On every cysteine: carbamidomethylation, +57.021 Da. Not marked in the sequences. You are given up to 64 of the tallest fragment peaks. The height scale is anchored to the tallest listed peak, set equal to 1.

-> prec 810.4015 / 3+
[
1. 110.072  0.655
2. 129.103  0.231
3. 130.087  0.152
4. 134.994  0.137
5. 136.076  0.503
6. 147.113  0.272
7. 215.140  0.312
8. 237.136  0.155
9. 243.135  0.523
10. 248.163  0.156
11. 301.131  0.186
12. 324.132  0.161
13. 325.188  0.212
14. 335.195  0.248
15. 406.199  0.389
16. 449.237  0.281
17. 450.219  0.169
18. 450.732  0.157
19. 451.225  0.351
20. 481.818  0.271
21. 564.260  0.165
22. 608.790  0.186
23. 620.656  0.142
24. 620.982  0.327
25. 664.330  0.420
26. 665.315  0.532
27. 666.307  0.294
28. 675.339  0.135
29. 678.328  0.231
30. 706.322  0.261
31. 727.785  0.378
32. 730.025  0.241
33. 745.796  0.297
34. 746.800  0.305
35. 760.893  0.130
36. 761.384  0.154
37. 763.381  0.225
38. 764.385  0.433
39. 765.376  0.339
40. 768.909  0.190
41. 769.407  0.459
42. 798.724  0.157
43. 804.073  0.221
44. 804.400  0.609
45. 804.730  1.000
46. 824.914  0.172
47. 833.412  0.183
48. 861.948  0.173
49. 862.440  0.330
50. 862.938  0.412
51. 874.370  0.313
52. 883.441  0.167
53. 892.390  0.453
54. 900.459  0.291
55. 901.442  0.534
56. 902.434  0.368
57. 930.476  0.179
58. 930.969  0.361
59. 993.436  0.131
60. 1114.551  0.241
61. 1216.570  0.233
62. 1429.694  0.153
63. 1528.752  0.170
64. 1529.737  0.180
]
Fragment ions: 110.072 is H immonium, 129.103 is y1-H2O, 130.087 is y1-NH3, 136.076 is Y immonium, 147.113 is y1, 215.140 is a2, 237.136 is int VH, 243.135 is b2, 248.163 is y2, 301.131 is int YH, 324.132 is int HGE, 325.188 is int PLN, 335.195 is y3, 406.199 is b3, 449.237 is y4, 451.225 is y8^2, 564.260 is y5, 608.790 is b10^2, 664.330 is y12^2, 665.315 is y6, 675.339 is y18^3, 678.328 is a5, 706.322 is b5, 760.893 is y14-NH3^2, 764.385 is y7, 769.407 is y14^2, 804.400 is p-H2O^3, 804.730 is p-NH3^3, 824.914 is y15-H2O^2, 833.412 is b14^2, 862.440 is y16^2, 862.938 is y16^2 M+1, 874.370 is b7-H2O, 883.441 is y8-H2O, 892.390 is b7, 901.442 is y8, 930.969 is y17^2, 1114.551 is y10, 1216.570 is b10, 1429.694 is b12, 1528.752 is b13
Hits:
1. ELYYHGEPLNVNVHVTN[Deamidated]NSTK	0.65
2. ELYYHGEPLNVNVHVTNN[Deamidated]STK	0.35
Protein: Beta-arrestin-2 (ARRB2, P32121)
Protein positions: 207-227
Species: Homo sapiens

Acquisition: Organism(s): Homo sapiens. Peptides were produced with trypsin as the protease. Spectra were acquired by HCD fragmentation.